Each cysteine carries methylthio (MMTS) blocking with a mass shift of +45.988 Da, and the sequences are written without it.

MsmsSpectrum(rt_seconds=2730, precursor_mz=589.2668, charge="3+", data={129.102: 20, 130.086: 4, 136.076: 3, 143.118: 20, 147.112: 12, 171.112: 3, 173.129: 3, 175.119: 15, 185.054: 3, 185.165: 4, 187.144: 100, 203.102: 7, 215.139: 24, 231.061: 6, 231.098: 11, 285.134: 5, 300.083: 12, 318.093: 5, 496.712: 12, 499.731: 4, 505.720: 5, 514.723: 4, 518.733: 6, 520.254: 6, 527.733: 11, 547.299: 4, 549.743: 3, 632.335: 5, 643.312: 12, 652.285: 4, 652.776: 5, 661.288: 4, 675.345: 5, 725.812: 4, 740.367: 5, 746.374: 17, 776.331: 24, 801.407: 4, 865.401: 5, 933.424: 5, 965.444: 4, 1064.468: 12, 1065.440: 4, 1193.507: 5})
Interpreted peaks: y_1+ +K 147.11, y_5+ 675.35, y_7+ +EE 933.42, y_8+ +M 1064.47, y_9+ +E 1193.51, y_10++ +Q 661.29, y_11++ +E 725.81, y_12++ +T 776.33, b_2+ +TL 215.14, y_1-H2O+ 129.10, y_1-NH3+ 130.09, y_10-H2O++ 652.29, y_10-NH3++ 652.78, a_2+ 187.14, int TE-CO 203.10, int TE 231.10
Interpretation: TLTEQEMEERENEK
Chance of being right: 0.99
Matched intensity: 56% | Backbone bonds with an ion: 8 of 13 | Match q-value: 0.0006 | Protein's organism: Saccharomyces cerevisiae | Neutral mass: 1764.779 Da | Order not fixed by the main ion series: T1-L2, R10-E13

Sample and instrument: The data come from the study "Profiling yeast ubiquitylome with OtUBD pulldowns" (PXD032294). Sample from Saccharomyces cerevisiae. Recorded for this sample: material: whole cell lysate, affinity pulldown eluate; medium: YPD; time: mid-exponential phase. Proteins were cut into peptides with trypsin. Analysis was carried out on Q Exactive.